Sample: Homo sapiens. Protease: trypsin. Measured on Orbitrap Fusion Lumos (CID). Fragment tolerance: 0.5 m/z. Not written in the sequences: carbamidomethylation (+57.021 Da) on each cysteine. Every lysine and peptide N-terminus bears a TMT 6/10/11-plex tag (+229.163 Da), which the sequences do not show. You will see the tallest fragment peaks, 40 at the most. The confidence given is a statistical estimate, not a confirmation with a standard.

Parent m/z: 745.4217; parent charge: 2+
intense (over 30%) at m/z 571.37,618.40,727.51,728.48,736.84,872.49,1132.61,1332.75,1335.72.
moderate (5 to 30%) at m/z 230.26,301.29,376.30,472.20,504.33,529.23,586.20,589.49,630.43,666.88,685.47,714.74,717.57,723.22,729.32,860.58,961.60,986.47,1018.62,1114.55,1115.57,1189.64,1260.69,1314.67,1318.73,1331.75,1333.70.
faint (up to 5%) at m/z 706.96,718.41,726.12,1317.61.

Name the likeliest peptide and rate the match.
AGNGTLENQK
Confidence: 99%

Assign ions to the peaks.
301.29 b1 | 376.30 y1 | 472.20 b3 | 504.33 y2 | 529.23 b4 | 618.40 y3 | 630.43 b5 | 736.84 precursor-H2O++ | 860.58 y5 | 872.49 b7 | 961.60 y6 | 986.47 b8 | 1018.62 y7 | 1114.55 b9 | 1132.61 y8 | 1189.64 y9

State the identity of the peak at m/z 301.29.
Peak at m/z 301.29, assigned b1: the first residue (A), charge 1+.

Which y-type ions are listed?
y1, y2, y3, y5, y6, y7, y8 and y9.